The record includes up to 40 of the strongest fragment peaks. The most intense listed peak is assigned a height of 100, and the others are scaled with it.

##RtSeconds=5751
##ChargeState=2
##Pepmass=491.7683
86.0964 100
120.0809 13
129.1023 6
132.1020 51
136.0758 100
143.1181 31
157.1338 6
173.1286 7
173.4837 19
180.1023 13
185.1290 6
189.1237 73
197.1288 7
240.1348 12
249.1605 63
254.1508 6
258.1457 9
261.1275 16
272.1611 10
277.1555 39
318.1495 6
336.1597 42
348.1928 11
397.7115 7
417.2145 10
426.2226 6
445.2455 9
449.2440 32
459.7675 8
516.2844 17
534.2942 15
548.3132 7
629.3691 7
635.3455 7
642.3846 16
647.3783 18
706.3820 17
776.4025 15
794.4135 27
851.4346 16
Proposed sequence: YLASVLM(ox)GL
Confidence in the match: 0.99
Chemical formula: C45H75N9O13S
Monoisotopic mass: 981.5205 Da
Mass error: +1.6 ppm
Explained intensity: 86%
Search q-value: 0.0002
Taxon: Homo sapiens
Observed mass: 981.522 Da
Order taken from the database: Y1-L2
Annotated peaks:
immonium L/I: 86.0964
y1: 132.1020
immonium Y: 136.0758
internal-LA-CO: 157.1338
internal-LA: 185.1290
y2: 189.1237
internal-ASV-H2O: 240.1348
a2: 249.1605
internal-ASV: 258.1457
internal-LM(ox): 261.1275
y3-CH4SO: 272.1611
b2: 277.1555
y3-H2O: 318.1495
y3: 336.1597
b3: 348.1928
b4-H2O: 417.2145
y4: 449.2440
precursor-CH4SO^2: 459.7675
b5-H2O: 516.2844
b5: 534.2942
y5: 548.3132
b6-H2O: 629.3691
y6: 635.3455
y7-CH4SO: 642.3846
b6: 647.3783
y7: 706.3820
b7-H2O: 776.4025
b7: 794.4135
b8: 851.4346

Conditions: Organism: Homo sapiens. Conditions of this sample: run type: fraction series; strain: SK-N-MC expressing HLA-A*02:01; material: cells; health: Ewing sarcoma; treatment: interferon gamma; dose: 100 IU/mL; time: 24 h; extract: HLA class I peptides (bb7.2 immunoprecipitation); fraction: 2. No protease was used to prepare these peptides. Spectra were recorded on Orbitrap Fusion using HCD fragmentation.